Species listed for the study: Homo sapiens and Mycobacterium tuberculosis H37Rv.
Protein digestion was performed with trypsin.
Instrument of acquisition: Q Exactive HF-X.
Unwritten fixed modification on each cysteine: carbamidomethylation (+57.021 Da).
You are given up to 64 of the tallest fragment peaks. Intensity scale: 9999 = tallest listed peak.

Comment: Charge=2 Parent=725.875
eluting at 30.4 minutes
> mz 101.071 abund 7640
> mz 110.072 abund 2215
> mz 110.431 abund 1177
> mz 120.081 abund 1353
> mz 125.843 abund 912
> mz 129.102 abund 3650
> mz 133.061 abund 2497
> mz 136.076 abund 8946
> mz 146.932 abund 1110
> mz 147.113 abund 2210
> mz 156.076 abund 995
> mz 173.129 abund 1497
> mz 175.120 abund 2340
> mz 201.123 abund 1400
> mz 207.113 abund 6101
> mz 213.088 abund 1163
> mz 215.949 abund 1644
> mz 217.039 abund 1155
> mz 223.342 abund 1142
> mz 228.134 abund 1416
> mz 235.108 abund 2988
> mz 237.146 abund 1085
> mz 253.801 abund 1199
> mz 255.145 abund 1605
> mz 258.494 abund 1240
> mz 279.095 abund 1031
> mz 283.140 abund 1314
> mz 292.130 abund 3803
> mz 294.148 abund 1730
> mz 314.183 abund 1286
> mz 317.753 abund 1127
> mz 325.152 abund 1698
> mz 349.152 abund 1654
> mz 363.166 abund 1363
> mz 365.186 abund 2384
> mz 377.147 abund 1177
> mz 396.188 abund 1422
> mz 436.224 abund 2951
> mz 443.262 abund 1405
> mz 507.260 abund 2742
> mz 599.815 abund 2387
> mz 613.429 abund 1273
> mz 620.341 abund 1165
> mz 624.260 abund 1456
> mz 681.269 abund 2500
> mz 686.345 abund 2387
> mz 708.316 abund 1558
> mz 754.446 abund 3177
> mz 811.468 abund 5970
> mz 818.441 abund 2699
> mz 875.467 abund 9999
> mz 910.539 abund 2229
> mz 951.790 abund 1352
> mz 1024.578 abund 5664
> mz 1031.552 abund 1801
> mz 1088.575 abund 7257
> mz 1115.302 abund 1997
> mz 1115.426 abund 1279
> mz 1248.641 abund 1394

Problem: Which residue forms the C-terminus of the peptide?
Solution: It is lysine (K).

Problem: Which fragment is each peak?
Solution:
147.113	y1 +K
294.148	y2 +M[Oxidation]
365.186	y3 +A
436.224	y4 +A
507.260	y5 +A
620.341	y6 +L
818.441	y8 +PT
875.467	y9 +G
1031.552	y11 +GV
1088.575	y12 +G
235.108	b2 +AY
363.166	b3 +Q
129.102	y1-H2O
443.262	y5-CH4SO
754.446	y8-CH4SO
811.468	y9-CH4SO
910.539	y10-CH4SO
1024.578	y12-CH4SO
599.815	y13-H2O^2+
207.113	a2
349.152	int. YQG
101.071	imm Q
136.076	imm Y

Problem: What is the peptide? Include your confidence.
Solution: AYQGGVGPTLAAAM[Oxidation]K
Chance of being right: 99%